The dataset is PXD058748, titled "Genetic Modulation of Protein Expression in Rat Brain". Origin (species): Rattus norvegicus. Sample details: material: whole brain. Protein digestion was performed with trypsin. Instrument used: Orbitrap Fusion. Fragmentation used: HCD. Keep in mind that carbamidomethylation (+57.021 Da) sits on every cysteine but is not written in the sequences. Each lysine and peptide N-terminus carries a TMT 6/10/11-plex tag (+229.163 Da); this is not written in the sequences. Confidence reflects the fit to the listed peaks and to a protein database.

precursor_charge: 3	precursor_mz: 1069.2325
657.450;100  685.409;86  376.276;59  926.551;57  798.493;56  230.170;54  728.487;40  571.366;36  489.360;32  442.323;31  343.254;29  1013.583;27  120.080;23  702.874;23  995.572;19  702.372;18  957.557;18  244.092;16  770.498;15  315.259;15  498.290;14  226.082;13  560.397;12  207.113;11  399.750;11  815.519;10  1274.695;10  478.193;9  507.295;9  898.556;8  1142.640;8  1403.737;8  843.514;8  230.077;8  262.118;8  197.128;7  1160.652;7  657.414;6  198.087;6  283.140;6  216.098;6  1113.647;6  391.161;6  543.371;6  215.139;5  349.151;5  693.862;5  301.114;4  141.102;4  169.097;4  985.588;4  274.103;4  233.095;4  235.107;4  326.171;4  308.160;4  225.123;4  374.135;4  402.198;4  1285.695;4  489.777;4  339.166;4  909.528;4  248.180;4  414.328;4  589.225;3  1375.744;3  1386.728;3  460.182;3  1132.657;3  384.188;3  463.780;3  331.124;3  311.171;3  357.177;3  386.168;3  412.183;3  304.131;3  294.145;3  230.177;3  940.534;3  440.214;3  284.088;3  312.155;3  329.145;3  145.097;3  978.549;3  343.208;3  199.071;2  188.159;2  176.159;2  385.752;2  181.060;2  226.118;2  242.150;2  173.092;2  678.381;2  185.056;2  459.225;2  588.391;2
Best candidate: IVENLQSFNEITAMTGDGVNDAPALK
Estimated confidence: 0.99
Mass error: +0.5 ppm; Explained intensity: 84%; Cleavages seen: 19 of 25; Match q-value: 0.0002; Species: Rattus norvegicus; Precursor neutral mass: 3204.676 Da; Residues whose order the peaks leave open: I11-T15, G16-D17, G18-V19
Peak identities: y(4) (657.450), b(4) (685.409), y(1) (376.276), b(6) (926.551), b(5) (798.493), whole tag (230.170), y(5) (728.487), b(3) (571.366), y(2) (489.360), b(2) (442.323), b(1) (343.254), b(7) (1013.583), imm F (120.080), b(7)-H2O (995.572), y(7) (957.557), EN internal (244.092), a(5) (770.498), a(1) (315.259), EN-H2O internal (226.082), y(3) (560.397), SF-CO internal (207.113), b(9) (1274.695), SFNE internal (478.193), a(6) (898.556), b(8)-H2O (1142.640), b(10) (1403.737), y(6) (843.514), ND internal (230.077), FN internal (262.118), IT-H2O internal (197.128), b(8) (1160.652), a(4) (657.414), QS-H2O internal (198.087), QS internal (216.098), y(9) (1113.647), FNE internal (391.161), a(3) (543.371), IT internal (215.139), SFN internal (349.151), NDA internal (301.114), AP-CO internal (141.102), AP internal (169.097), a(7) (985.588), TGD internal (274.103), MT internal (233.095), SF internal (235.107), y(11) (1285.695), ENL-H2O internal (339.166), b(6)-NH3 (909.528), a(2) (414.328), a(10) (1375.744), a(8) (1132.657), TGDG internal (331.124), ENL internal (357.177), DGVN internal (386.168), TAM internal (304.131), y(7)-NH3 (940.534), VND internal (329.145), TA-CO internal (145.097), LQ internal (242.150), TA internal (173.092)